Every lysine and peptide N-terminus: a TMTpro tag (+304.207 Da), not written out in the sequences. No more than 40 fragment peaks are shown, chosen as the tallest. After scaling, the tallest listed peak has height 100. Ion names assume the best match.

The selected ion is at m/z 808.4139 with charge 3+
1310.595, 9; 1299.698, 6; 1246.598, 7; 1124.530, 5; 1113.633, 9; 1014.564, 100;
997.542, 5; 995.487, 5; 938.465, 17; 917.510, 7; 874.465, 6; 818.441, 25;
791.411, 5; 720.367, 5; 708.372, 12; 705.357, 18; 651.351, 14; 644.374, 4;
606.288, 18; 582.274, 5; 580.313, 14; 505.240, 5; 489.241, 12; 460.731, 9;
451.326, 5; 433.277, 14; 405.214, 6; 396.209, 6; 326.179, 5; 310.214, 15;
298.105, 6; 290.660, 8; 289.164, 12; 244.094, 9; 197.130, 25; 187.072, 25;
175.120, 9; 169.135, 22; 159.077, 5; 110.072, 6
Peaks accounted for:
175.120 → y1
289.164 → y2
505.240 → y4
606.288 → y5
705.357 → y6
818.441 → y7
917.510 → y8
1014.564 → y9
1113.633 → y10
1299.698 → y12
433.277 → b1
580.313 → b2
651.351 → b3
708.372 → b4
938.465 → b6
995.487 → b7
1124.530 → b8
1310.595 → b10
997.542 → y9-NH3
644.374 → b4-CH4SO
791.411 → b5-H2O
874.465 → b6-CH4SO
1246.598 → b10-CH4SO
159.077 → internal GT
169.135 → internal VP-CO
187.072 → internal EG
197.130 → internal VP
244.094 → internal EN
310.214 → internal PVL
Potential peptides:
1. QM[Oxidation]AGTEGEGEVPVLVTSENR - 99%
Modifications: oxidation on M2 | Chemical formula: C94[13C]7H168N26[15N]2O38S | Monoisotopic mass: 2422.1971 Da | Mass error: +9.4 ppm | Share of listed intensity explained: 86% | Cleavages seen: 16 of 19 | Organism: Mus musculus | Observed mass: 2422.220 Da | Order not fixed by the main ion series: T5-E6, G9-E10, S17-E18

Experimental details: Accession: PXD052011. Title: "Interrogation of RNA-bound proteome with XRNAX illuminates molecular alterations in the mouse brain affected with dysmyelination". Organism of origin: Mus musculus. Trizol phase separation; XRNAX interphase extraction after 254 nm UV crosslinking, silica purification, RNase A; trypsin digestion, on-column TMT labelling, high-pH fractionation; nano-LC PepMap C18, Q Exactive HF-X, HCD, data-dependent acquisition. Sample conditions: material: whole brain. Peptides were produced with trypsin as the protease. Mass spectrometer: Q Exactive HF-X. Fragmentation method: HCD.